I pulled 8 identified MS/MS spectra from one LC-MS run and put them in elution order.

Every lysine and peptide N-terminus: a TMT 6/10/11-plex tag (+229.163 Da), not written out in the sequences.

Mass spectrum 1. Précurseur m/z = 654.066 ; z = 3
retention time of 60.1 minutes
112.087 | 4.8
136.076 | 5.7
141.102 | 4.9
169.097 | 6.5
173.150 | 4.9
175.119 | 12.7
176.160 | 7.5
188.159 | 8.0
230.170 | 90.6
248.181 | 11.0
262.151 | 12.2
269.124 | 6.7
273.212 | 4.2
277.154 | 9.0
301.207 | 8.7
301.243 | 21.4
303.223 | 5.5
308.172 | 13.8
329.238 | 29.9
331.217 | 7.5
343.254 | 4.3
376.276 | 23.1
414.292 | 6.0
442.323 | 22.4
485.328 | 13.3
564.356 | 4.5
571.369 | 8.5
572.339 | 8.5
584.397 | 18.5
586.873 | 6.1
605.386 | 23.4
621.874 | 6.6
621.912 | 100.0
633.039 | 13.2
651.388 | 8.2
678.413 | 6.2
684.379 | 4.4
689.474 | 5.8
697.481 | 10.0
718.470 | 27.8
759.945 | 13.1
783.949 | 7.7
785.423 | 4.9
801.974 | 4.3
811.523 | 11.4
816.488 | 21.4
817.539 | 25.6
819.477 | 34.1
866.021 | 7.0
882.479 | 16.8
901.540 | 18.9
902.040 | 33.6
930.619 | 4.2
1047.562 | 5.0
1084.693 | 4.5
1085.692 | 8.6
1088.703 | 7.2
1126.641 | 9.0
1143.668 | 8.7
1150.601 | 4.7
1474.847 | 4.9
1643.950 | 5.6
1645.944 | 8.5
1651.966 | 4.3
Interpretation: VLYLVPARPASSTK, probability 99%
Calculated mass: 1959.1923 Da; Backbone bonds with an ion: 9 of 13
Peak identities:
376.276,y1
564.356,y3
651.388,y4
819.477,y6
1143.668,y9
572.339,y9 2+
621.874,y10 2+
678.413,y11 2+
759.945,y12 2+
816.488,y13 2+
329.238,b1
442.323,b2
605.386,b3
718.470,b4
817.539,b5
571.369,b8 2+
1126.641,y9-NH3
301.243,a1
112.087,imm R-NH3
136.076,imm Y
230.170,cleaved tag

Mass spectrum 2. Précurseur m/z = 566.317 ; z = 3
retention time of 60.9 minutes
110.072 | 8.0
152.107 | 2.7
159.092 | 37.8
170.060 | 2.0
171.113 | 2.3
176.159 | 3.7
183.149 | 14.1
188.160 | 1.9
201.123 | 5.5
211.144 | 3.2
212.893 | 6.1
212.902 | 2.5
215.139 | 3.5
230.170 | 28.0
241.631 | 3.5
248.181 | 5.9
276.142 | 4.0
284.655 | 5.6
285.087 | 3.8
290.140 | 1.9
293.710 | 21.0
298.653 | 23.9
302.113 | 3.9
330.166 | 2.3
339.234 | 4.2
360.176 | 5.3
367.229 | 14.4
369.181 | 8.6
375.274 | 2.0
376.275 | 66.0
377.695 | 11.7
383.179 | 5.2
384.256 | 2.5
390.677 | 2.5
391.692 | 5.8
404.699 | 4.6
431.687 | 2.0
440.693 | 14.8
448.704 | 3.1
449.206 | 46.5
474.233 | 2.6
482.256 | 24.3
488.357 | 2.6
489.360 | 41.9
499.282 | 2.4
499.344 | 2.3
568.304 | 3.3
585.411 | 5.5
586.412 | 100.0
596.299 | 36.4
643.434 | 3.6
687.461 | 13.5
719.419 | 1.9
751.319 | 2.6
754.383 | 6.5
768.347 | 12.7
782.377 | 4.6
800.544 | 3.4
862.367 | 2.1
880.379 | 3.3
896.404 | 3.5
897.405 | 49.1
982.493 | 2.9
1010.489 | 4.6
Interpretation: HDNWDLTPLK, probability 99%
Calculated mass: 1695.9350 Da; Backbone bonds with an ion: 9 of 9
Peak identities:
376.275,y1
489.360,y2
586.412,y3
293.710,y3 2+
687.461,y4
800.544,y5
367.229,b1
482.256,b2
241.631,b2 2+
596.299,b3
298.653,b3 2+
782.377,b4
391.692,b4 2+
897.405,b5
449.206,b5 2+
1010.489,b6
290.140,b3-NH3 2+
383.179,b4-NH3 2+
880.379,b5-NH3
440.693,b5-NH3 2+
339.234,a1
568.304,a3
754.383,a4
982.493,a6
183.149,internal-PL-CO
211.144,internal-PL
215.139,internal-LT
302.113,internal-WD
330.166,internal-DLT
110.072,imm H
159.092,imm W
230.170,cleaved tag

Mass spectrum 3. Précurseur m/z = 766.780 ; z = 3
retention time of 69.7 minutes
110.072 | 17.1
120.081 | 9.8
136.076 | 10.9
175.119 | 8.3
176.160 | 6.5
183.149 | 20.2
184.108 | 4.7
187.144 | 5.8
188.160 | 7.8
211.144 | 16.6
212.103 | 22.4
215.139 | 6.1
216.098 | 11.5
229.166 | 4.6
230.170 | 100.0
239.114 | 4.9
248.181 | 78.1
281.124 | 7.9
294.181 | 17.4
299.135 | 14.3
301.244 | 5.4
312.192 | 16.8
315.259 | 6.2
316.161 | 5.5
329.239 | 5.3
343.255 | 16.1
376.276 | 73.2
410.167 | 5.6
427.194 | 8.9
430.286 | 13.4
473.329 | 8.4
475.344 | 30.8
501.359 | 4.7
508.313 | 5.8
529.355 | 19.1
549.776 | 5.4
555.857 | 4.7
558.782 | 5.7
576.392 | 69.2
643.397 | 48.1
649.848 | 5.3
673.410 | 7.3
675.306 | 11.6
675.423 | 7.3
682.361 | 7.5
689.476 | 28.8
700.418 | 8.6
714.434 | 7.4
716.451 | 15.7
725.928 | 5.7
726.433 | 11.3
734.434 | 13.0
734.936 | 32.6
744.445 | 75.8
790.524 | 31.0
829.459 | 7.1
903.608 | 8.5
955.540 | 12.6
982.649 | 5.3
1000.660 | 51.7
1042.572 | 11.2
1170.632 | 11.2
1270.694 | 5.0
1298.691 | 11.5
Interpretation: LSVNTPNSQQPLTITVK, probability 99%
Calculated mass: 2297.3360 Da; Backbone bonds with an ion: 15 of 16
Peak identities:
376.276,y1
475.344,y2
576.392,y3
689.476,y4
790.524,y5
903.608,y6
1000.660,y7
343.255,b1
430.286,b2
529.355,b3
643.397,b4
744.445,b5
955.540,b7
1042.572,b8
1170.632,b9
1298.691,b10
982.649,y7-H2O
555.857,y8-H2O 2+
726.433,b5-H2O
315.259,a1
501.359,a3
716.451,a5
1270.694,a10
183.149,internal-PL-CO
184.108,internal-PN-CO
187.144,internal-LT-CO
211.144,internal-PL
212.103,internal-PN
215.139,internal-LT
216.098,internal-NT
281.124,internal-PNS-H2O
294.181,internal-PLT-H2O
299.135,internal-PNS
312.192,internal-PLT
427.194,internal-NTPN
230.170,cleaved tag

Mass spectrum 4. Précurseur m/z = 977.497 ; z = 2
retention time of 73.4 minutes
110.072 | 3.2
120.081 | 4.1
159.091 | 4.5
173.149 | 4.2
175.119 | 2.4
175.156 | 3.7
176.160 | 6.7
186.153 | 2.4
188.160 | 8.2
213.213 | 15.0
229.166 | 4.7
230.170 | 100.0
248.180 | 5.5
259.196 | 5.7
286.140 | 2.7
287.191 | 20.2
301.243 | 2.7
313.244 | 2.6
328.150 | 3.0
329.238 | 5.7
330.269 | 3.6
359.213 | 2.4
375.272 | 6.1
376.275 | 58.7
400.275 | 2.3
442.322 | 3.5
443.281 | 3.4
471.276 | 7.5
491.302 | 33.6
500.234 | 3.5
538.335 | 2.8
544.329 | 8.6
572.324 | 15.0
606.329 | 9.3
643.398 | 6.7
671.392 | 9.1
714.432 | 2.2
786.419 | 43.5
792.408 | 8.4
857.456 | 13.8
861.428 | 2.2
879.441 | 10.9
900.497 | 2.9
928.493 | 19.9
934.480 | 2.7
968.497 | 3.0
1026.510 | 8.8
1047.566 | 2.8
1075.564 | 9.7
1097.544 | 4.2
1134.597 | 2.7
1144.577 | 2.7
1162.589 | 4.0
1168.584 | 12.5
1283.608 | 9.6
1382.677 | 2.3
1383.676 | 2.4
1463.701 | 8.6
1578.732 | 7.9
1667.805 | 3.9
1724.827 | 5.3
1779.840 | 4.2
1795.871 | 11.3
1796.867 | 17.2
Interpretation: GPSTVDAAFSWDDK, probability 99%
Calculated mass: 1952.9886 Da; Backbone bonds with an ion: 12 of 13
Peak identities:
376.275,y1
491.302,y2
606.329,y3
792.408,y4
879.441,y5
1026.510,y6
1097.544,y7
1168.584,y8
1283.608,y9
1382.677,y10
1667.805,y13
287.191,b1
471.276,b3
572.324,b4
671.392,b5
786.419,b6
857.456,b7
928.493,b8
1075.564,b9
1162.589,b10
1463.701,b12
1578.732,b13
861.428,y5-H2O
1144.577,b10-H2O
259.196,a1
443.281,a3
544.329,a4
643.398,a5
900.497,a8
1047.566,a9
1134.597,a10
968.497,p-H2O 2+
286.140,internal-PST
500.234,internal-PSTVD
120.081,imm F
159.091,imm W
230.170,cleaved tag
1383.676,y10 isotope

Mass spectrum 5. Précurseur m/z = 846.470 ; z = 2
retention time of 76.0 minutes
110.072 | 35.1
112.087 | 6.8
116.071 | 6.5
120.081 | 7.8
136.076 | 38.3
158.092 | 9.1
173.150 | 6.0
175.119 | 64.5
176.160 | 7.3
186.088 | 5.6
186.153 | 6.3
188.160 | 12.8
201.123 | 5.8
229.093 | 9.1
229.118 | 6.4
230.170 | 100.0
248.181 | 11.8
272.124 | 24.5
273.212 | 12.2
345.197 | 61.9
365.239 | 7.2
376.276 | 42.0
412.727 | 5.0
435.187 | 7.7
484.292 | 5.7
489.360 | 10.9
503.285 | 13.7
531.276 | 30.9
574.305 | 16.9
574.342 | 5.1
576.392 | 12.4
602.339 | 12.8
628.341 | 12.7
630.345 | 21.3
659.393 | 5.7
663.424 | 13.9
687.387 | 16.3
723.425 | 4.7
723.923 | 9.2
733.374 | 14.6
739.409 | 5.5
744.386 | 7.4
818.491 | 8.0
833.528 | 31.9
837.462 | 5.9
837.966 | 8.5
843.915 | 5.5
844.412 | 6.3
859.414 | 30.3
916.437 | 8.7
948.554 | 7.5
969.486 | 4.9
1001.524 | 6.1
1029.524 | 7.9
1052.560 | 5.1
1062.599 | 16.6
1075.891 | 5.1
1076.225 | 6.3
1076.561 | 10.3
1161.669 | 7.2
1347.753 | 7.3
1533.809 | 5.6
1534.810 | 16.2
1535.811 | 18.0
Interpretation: DWVNDGLSSLK, probability 99%
Calculated mass: 1690.9296 Da; Backbone bonds with an ion: 10 of 10
Peak identities:
376.276,y1
489.360,y2
576.392,y3
663.424,y4
833.528,y6
948.554,y7
1062.599,y8
1161.669,y9
1347.753,y10
345.197,b1
531.276,b2
630.345,b3
744.386,b4
859.414,b5
916.437,b6
1029.524,b7
503.285,a2
1001.524,a7
837.462,p-H2O 2+
837.966,p-NH3 2+
230.170,cleaved tag

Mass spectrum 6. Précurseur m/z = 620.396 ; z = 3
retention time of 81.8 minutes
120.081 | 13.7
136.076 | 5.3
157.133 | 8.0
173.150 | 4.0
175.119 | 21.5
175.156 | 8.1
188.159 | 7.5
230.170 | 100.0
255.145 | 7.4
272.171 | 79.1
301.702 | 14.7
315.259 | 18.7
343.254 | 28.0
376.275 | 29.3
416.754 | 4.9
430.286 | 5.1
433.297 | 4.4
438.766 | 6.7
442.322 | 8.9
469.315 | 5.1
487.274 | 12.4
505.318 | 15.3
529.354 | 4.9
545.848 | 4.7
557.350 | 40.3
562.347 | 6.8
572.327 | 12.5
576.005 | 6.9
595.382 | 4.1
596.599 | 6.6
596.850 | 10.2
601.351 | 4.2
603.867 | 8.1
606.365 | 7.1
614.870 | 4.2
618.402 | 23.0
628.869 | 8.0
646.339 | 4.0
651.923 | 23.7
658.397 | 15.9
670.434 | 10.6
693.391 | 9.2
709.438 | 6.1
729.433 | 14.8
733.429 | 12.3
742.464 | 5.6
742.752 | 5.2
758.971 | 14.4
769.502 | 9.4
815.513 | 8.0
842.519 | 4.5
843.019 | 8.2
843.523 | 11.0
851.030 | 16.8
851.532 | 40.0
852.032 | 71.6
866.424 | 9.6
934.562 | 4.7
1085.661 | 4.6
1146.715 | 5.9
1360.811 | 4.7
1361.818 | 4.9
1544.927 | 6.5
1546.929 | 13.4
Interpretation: IVDLVKDLEK, probability 99%
Calculated mass: 1858.1748 Da; Backbone bonds with an ion: 9 of 9
Peak identities:
376.275,y1
505.318,y2
618.402,y3
733.429,y4
545.848,y5 2+
595.382,y6 2+
651.923,y7 2+
709.438,y8 2+
758.971,y9 2+
343.254,b1
442.322,b2
557.350,b3
670.434,b4
769.502,b5
742.464,b9 2+
315.259,a1
529.354,a3
230.170,cleaved tag

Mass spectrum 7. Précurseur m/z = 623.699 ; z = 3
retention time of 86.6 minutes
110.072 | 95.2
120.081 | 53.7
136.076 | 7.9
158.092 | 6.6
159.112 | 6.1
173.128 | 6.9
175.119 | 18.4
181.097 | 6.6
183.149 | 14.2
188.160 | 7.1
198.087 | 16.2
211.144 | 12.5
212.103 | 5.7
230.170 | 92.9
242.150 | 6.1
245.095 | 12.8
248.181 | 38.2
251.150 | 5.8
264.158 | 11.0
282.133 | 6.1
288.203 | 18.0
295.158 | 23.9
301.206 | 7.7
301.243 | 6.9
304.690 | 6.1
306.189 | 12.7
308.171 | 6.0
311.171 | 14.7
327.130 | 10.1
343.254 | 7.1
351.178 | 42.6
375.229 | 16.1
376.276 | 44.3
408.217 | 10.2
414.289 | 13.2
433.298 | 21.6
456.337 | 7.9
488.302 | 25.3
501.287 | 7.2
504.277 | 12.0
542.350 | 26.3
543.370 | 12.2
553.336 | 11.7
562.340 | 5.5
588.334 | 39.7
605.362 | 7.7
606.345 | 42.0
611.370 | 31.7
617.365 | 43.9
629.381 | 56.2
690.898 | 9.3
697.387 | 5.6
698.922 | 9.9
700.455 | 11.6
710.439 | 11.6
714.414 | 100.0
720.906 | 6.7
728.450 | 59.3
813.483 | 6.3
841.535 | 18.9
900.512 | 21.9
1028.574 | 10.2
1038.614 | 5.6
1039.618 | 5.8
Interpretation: ALQSVLQSVPLSELR, probability 99%
Calculated mass: 1868.0934 Da; Backbone bonds with an ion: 13 of 14
Peak identities:
175.119,y1
288.203,y2
504.277,y4
617.365,y5
714.414,y6
813.483,y7
900.512,y8
1028.574,y9
301.206,b1
414.289,b2
542.350,b3
629.381,b4
728.450,b5
841.535,b6
158.092,y1-NH3
697.387,y6-NH3
611.370,b4-H2O
710.439,b5-H2O
1038.614,b8-H2O
700.455,a5
230.170,cleaved tag
1039.618,b8-H2O isotope

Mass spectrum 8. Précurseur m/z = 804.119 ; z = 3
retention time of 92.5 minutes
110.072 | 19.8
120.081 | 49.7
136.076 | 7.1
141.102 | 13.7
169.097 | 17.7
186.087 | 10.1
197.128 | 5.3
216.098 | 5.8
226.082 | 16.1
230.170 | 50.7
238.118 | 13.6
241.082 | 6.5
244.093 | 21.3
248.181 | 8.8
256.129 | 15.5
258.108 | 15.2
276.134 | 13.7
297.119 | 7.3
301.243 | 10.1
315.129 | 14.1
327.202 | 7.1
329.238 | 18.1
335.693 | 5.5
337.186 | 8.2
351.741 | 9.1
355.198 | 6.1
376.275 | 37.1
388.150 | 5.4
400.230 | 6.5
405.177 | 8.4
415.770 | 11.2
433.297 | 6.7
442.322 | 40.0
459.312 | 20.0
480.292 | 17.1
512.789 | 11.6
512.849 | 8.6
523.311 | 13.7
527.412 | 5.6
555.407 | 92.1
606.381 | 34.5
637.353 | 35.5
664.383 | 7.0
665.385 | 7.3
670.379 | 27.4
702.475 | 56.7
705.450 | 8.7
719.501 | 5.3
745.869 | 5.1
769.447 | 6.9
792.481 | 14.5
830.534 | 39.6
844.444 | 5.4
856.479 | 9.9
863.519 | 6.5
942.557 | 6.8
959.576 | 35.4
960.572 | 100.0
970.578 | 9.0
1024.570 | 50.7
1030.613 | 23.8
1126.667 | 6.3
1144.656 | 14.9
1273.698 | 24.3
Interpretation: VLIFQEANEIPASVFM[Oxidation]K, probability 99%
Calculated mass: 2409.3384 Da; Backbone bonds with an ion: 15 of 16
Peak identities:
376.275,y1
523.311,y2
670.379,y3
335.693,y3 2+
769.447,y4
856.479,y5
1024.570,y7
512.789,y7 2+
329.238,b1
442.322,b2
555.407,b3
702.475,b4
830.534,b5
959.576,b6
1030.613,b7
1144.656,b8
1273.698,b9
459.312,y2-CH4SO
606.381,y3-CH4SO
705.450,y4-CH4SO
792.481,y5-CH4SO
863.519,y6-CH4SO
960.572,y7-CH4SO
942.557,b6-NH3
301.243,a1
527.412,a3
141.102,internal-PA-CO
169.097,internal-PA
186.087,internal-AN
216.098,internal-NE-CO
226.082,internal-NE-H2O
238.118,internal-PAS-H2O
244.093,internal-NE
256.129,internal-PAS
258.108,internal-QE
276.134,internal-FQ
297.119,internal-EAN-H2O
315.129,internal-EAN
355.198,internal-PASV
405.177,internal-FQE
120.081,imm F
230.170,cleaved tag

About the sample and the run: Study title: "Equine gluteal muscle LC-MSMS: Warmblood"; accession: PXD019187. The sample comes from Equus caballus. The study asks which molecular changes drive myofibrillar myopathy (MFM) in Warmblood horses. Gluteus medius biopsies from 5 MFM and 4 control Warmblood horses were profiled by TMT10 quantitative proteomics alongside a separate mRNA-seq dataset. Cleaved with trypsin. Acquired on Q Exactive HF.